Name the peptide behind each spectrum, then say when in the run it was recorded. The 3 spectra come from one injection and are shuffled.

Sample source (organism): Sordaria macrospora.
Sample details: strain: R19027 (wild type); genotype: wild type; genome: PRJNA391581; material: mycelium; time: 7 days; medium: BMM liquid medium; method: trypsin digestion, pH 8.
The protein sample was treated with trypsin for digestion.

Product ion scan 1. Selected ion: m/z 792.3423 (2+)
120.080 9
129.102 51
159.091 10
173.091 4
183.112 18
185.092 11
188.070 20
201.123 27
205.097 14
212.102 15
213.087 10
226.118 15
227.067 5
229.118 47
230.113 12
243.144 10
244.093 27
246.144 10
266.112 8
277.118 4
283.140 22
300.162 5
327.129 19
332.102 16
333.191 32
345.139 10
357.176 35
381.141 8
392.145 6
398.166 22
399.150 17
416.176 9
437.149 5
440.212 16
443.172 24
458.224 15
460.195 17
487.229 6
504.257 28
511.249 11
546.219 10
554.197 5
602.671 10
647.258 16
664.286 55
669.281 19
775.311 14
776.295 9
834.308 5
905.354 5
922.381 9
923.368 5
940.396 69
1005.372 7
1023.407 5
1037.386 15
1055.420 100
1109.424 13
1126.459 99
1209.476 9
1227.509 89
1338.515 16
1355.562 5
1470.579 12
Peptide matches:
#1 LDQTADFEC[+57.0215]GNKW | 0.99
Explained peaks: [(205.10, "y1"), (333.19, "y2"), (504.26, "y4"), (664.29, "y5"), (940.40, "y7"), (1055.42, "y8"), (1126.46, "y9"), (1227.51, "y10"), (1355.56, "y11"), (1470.58, "y12"), (229.12, "b2"), (357.18, "b3"), (458.22, "b4"), (487.23, "y4-NH3"), (647.26, "y5-NH3"), (775.31, "y6-H2O"), (776.30, "y6-NH3"), (922.38, "y7-H2O"), (923.37, "y7-NH3"), (1109.42, "y9-NH3"), (669.28, "y11-H2O++"), (440.21, "b4-H2O"), (511.25, "b5-H2O"), (201.12, "a2"), (173.09, "int(TA)"), (212.10, "int(QT-H2O)"), (230.11, "int(QT)"), (243.14, "int(NK)"), (244.09, "int(DQ)"), (277.12, "int(FE)"), (327.13, "int(DQT-H2O)"), (332.10, "int(C[+57.0215]GN)"), (345.14, "int(DQT)"), (392.15, "int(DFE)"), (416.18, "int(DQTA)"), (437.15, "int(FEC[+57.0215])"), (460.20, "int(C[+57.0215]GNK)"), (120.08, "F immonium"), (159.09, "W immonium")]
RT (min): 45.5

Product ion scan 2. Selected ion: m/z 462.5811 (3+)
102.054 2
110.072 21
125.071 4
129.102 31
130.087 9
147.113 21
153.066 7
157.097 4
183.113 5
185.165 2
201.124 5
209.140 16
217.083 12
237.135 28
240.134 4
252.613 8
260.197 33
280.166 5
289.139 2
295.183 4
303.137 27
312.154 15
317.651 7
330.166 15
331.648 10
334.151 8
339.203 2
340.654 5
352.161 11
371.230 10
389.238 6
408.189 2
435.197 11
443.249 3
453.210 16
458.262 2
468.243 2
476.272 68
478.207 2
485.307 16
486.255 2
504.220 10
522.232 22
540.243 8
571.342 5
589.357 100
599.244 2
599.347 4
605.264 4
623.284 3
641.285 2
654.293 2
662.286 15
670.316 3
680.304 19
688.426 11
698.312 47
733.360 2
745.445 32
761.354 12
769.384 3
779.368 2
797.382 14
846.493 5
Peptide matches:
#1 HVDTSTGVLSELK | 0.99
Explained peaks: [(147.11, "y1"), (260.20, "y2"), (389.24, "y3"), (476.27, "y4"), (589.36, "y5"), (295.18, "y5++"), (688.43, "y6"), (745.45, "y7"), (846.49, "y8"), (237.14, "b2"), (352.16, "b3"), (453.21, "b4"), (540.24, "b5"), (641.29, "b6"), (698.31, "b7"), (797.38, "b8"), (129.10, "y1-H2O"), (130.09, "y1-NH3"), (371.23, "y3-H2O"), (458.26, "y4-H2O"), (571.34, "y5-H2O"), (334.15, "b3-H2O"), (435.20, "b4-H2O"), (522.23, "b5-H2O"), (623.28, "b6-H2O"), (680.30, "b7-H2O"), (340.65, "b7-H2O++"), (779.37, "b8-H2O"), (209.14, "a2"), (670.32, "a7"), (769.38, "a8"), (157.10, "int(GV)"), (183.11, "int(LS-H2O)"), (201.12, "int(LS)"), (217.08, "int(DT)"), (312.15, "int(LSE-H2O)"), (330.17, "int(LSE)"), (443.25, "int(LSEL)"), (102.05, "E immonium"), (110.07, "H immonium")]
RT (min): 36.3

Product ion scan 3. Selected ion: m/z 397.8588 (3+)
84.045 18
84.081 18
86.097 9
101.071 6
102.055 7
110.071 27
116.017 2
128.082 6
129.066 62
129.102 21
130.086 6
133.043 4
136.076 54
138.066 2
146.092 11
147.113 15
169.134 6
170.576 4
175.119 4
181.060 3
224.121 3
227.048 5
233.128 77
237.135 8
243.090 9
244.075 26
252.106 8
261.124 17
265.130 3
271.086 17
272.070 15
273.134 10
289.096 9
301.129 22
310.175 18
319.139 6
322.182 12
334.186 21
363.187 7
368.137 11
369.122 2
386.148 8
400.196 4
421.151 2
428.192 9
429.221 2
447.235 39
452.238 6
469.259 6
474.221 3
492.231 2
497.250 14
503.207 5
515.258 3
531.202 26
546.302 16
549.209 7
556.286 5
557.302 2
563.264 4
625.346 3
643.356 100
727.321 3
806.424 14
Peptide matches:
#1 QC[+57.0215]PYPVHYK | 0.99
Explained peaks: [(147.11, "y1"), (310.18, "y2"), (447.24, "y3"), (224.12, "y3++"), (546.30, "y4"), (643.36, "y5"), (322.18, "y5++"), (806.42, "y6"), (452.24, "y7++"), (289.10, "b2"), (386.15, "b3"), (549.21, "b4"), (129.10, "y1-H2O"), (130.09, "y1-NH3"), (429.22, "y3-H2O"), (271.09, "b2-H2O"), (272.07, "b2-NH3"), (368.14, "b3-H2O"), (369.12, "b3-NH3"), (531.20, "b4-H2O"), (727.32, "b6-H2O"), (101.07, "a1"), (233.13, "int(PY-CO)"), (237.14, "int(VH)"), (261.12, "int(PY)"), (273.13, "int(HY-CO)"), (301.13, "int(HY)"), (334.19, "int(PVH)"), (400.20, "int(VHY)"), (421.15, "int(C[+57.0215]PY)"), (497.25, "int(YPVH)"), (84.05, "Q-NH3 immonium"), (84.08, "K-NH3 immonium"), (110.07, "H immonium"), (133.04, "C(cam) immonium"), (136.08, "Y immonium")]
RT (min): 13.8